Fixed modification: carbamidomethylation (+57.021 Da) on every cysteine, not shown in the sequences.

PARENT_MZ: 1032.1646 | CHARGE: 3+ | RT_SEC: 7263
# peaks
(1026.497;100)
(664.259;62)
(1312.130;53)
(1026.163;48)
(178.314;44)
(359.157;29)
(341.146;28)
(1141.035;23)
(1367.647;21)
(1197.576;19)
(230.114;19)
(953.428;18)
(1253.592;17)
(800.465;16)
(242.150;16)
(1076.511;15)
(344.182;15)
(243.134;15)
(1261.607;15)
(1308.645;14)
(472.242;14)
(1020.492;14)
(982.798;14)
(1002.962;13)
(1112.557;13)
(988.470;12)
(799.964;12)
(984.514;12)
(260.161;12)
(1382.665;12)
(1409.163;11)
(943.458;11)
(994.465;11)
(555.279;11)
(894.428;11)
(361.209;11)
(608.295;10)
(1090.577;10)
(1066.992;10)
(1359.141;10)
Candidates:
  ETQITQIEHEVSSSGQEVQSSAKEVTQL, carrying a sodium ion in place of a proton (+21.982 Da) at an undetermined site - weak, 40%
Matched peaks: 230.114 (TQ internal) | 242.150 (y(2)-H2O) | 243.134 (y(2)-NH3) | 260.161 (y(2)) | 341.146 (b(3)-H2O) | 344.182 (y(3)-NH3) | 359.157 (b(3)) | 361.209 (y(3)) | 472.242 (b(4)) | 555.279 (b(5)-H2O) | 953.428 (b(17)++) | 1002.962 (b(18)++) | 1026.163 (precursor-H2O+++) | 1026.497 (precursor-NH3+++) | 1066.992 (b(19)++) | 1076.511 (y(20)++) | 1090.577 (y(10)) | 1141.035 (y(21)++) | 1197.576 (y(22)++) | 1253.592 (b(23)++) | 1261.607 (y(23)++) | 1308.645 (b(11)) | 1312.130 (y(24)++) | 1359.141 (b(25)-NH3++) | 1367.647 (b(25)++) | 1409.163 (b(26)-H2O++)

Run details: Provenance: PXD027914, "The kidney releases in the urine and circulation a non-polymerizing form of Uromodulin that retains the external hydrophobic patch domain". organism=Homo sapiens. Sample details: method: Orbitrap Fusion Lumos, chymotrypsin digest, EThcD. Protein cleavage by chymotrypsin. The experiment used HCD for fragmentation.